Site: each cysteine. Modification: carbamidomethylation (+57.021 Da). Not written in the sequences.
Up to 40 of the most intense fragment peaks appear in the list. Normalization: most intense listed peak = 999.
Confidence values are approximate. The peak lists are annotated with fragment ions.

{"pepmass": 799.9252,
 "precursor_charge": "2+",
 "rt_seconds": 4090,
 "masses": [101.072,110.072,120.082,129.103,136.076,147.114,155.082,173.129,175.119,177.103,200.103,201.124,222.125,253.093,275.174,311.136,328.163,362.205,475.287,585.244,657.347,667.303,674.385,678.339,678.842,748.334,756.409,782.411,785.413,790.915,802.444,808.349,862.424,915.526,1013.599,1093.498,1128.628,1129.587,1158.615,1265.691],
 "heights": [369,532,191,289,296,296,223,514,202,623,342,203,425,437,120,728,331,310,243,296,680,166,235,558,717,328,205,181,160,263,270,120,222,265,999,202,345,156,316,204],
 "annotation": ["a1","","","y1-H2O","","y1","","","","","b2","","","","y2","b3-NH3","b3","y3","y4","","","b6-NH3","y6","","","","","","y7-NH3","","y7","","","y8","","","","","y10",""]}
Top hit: QAQLNELQAQLSQK (prob. 99%)
Theoretical neutral mass: 1597.8424 Da | Mass error: -4.1 ppm | Intensity explained: 33% | Cleavages seen: 10 of 13 | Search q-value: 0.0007 | Source protein: Nuclear mitotic apparatus protein 1 (NUMA1, Q14980) | Location: 1590-1603 | Species: Homo sapiens | Peptide ends: one end was not made by the enzyme | Stretches of unproven order: Q1-A2, N5-E6, A9-Q10

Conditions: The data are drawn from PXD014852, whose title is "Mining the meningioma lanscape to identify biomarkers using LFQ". Organism: Homo sapiens. Conditions of this sample: material: brain tumor tissue; clinical group: meningioma. The proteins underwent trypsin digestion. Instrument and fragmentation method: Q Exactive, HCD.